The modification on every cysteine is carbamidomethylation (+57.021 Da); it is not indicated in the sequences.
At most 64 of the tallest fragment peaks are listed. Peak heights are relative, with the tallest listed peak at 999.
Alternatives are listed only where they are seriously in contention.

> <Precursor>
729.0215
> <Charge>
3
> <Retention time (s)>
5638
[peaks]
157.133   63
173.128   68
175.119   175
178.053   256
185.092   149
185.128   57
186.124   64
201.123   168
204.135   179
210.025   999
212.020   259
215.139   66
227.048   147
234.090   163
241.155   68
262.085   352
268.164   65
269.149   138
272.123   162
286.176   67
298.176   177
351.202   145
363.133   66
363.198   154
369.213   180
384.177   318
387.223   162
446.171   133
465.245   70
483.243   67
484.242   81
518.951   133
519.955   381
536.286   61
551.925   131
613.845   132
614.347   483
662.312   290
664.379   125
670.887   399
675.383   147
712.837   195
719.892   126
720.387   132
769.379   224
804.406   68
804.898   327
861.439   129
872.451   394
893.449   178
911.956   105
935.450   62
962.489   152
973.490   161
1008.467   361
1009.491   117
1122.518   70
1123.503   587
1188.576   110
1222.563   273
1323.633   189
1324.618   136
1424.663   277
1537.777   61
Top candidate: TCTTLALTTVDN[Deamidated]NDKANFGK, probability 0.95
Formula: C91H149N25O35S
Mass error: +2.7 ppm
Matched intensity: 40%
Backbone bonds with an ion: 16 of 19
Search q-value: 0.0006
Protein match: Large ribosomal subunit protein eL8 (RpL7A, P46223)
Protein positions: 203-222
Order taken from the database: T1-C2, N13-D14, G19-K20
Matched peaks:
* 186.12 = y2-H2O
* 204.14 = y2
* 234.09 = a2
* 262.09 = b2
* 268.16 = int(TLA-H2O)
* 286.18 = int(TLA)
* 351.20 = y3
* 363.13 = b3
* 387.22 = int(TTLA)
* 446.17 = b4-H2O
* 465.25 = y4
* 536.29 = y5
* 662.31 = y12^2
* 664.38 = y6
* 712.84 = y13^2
* 769.38 = y14^2
* 804.90 = y15^2
* 861.44 = y16^2
* 893.45 = y8
* 911.96 = y17^2
* 962.49 = y18^2
* 1008.47 = y9
* 1123.50 = y10
* 1222.56 = y11
* 1424.66 = y13

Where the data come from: Sample origin: Drosophila melanogaster. Experimental condition: material: whole larvae lysate; extract: anti-Myc immunoprecipitation. Proteolysis was carried out with trypsin. The experiment used Q Exactive as its mass spectrometer.